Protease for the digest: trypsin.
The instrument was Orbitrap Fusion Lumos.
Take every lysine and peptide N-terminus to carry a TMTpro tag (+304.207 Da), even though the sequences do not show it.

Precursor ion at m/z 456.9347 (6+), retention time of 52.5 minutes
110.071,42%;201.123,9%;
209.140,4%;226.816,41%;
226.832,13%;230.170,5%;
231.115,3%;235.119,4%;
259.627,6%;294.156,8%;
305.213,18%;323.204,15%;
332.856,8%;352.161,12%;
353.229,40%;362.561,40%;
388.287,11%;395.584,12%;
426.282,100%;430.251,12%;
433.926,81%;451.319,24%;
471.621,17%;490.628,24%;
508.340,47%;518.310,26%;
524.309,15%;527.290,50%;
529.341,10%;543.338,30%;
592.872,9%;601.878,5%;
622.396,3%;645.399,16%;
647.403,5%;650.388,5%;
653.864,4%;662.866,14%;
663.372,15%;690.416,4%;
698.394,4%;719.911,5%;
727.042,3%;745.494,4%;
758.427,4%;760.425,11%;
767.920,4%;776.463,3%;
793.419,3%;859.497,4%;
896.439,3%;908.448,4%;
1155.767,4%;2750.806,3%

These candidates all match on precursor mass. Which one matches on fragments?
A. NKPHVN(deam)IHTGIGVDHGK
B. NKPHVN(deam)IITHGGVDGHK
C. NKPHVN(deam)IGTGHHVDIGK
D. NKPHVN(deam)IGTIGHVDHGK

D, sequence NKPHVN(deam)IGTIGHVDHGK.

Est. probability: 98%
Explained peaks:
ion	m/z
y1	451.32
y2	508.34
y3	645.40
y3^2	323.20
y4	760.43
y5	859.50
y5^2	430.25
y6^3	332.86
y7^2	527.29
y10^2	662.87
b2^2	426.28
b4^2	543.34
b4^3	362.56
b5^2	592.87
b5^3	395.58
b6^2	650.39
b6^3	433.93
b7^3	471.62
b8^3	490.63
b9^3	524.31
y10-H2O^2	653.86
y12-H2O^2	767.92
internal PH	235.12
internal GHV	294.16
internal HVN(deam)	352.16
immonium H	110.07
tag ion	305.21
y10^2 M+1	663.37